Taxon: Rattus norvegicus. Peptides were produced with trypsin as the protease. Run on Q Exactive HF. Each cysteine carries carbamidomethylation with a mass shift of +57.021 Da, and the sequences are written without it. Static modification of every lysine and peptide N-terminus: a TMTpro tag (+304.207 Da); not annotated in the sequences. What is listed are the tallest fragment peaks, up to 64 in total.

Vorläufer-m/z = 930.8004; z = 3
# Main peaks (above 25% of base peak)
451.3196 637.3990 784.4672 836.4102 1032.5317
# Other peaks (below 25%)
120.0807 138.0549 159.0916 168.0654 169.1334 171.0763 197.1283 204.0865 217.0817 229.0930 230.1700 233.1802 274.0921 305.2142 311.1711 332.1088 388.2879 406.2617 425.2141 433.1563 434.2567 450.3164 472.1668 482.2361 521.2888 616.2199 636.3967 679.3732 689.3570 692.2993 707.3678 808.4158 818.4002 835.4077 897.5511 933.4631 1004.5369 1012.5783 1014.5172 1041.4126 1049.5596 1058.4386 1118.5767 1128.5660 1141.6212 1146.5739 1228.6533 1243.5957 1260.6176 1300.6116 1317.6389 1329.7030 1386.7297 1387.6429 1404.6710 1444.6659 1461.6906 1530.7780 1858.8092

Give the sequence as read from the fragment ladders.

Precursor: m/z 930.8004; charge: 3+; neutral mass: 2789.379 Da.

y series, C-terminal end first, starting from the mass of water plus a proton (19.018):
y1 451.3196: +432.3018 = K(+304.21)
y2 637.3990: +186.0794 = W
y3 784.4672: +147.0682 = F
y4 897.5511: +113.0839 = L/I
y5 1012.5783: +115.0272 = D
y6 1141.6212: +129.0429 = E
y7 1228.6533: +87.0321 = S
y8 1329.7030: +101.0497 = T
y9 1386.7297: +57.0267 = G
y11 1530.7780: +144.0483 = a gap that fits G + S (order open)
MH+ - last y ion: 1259.61 = an unassigned stretch

b series, read from the N-terminus, beginning at a proton (1.007):
b1 434.2567: +433.2494 = E with the terminal +304.21
b2 521.2888: +87.0321 = S
b3 707.3678: +186.0790 = W
b4 836.4102: +129.0424 = E
b5 933.4631: +97.0529 = P
b6 1032.5317: +99.0686 = V
b7 1146.5739: +114.0422 = N
b8 1260.6176: +114.0437 = N
b9 1317.6389: +57.0213 = G
b10 1404.6710: +87.0321 = S
b11 1461.6906: +57.0196 = G

The matched peptide reads ESWEPVNNGSGTSEDLFWK and has a calculated mass of 2789.379 Da. Caveat: nothing in these steps tells L from I.

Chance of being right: 0.99
Assignments: immonium F at 120.0807, immonium W at 159.0916, PV-CO internal at 169.1334, PV internal at 197.1283, SE internal at 217.0817, NN internal at 229.0930, whole tag at 305.2142, PVN internal at 311.1711, SED internal at 332.1088, a1+ at 406.2617, PVNN internal at 425.2141, TSED internal at 433.1563, b1+ at 434.2567, y1+ at 451.3196, PVNNG internal at 482.2361, b2+ at 521.2888, y2+ at 637.3990, a3+ at 679.3732, b3-H2O+ at 689.3570, b3+ at 707.3678, y3+ at 784.4672, a4+ at 808.4158, b4-H2O+ at 818.4002, b4+ at 836.4102, y4+ at 897.5511, b5+ at 933.4631, a6+ at 1004.5369, y5+ at 1012.5783, b6-H2O+ at 1014.5172, b6+ at 1032.5317, a7+ at 1118.5767, b7-H2O+ at 1128.5660, y6+ at 1141.6212, b7+ at 1146.5739, y7+ at 1228.6533, b8-NH3+ at 1243.5957, b8+ at 1260.6176, b9-NH3+ at 1300.6116, b9+ at 1317.6389, y8+ at 1329.7030, y9+ at 1386.7297, b10-NH3+ at 1387.6429, b10+ at 1404.6710, b11-NH3+ at 1444.6659, b11+ at 1461.6906, y11+ at 1530.7780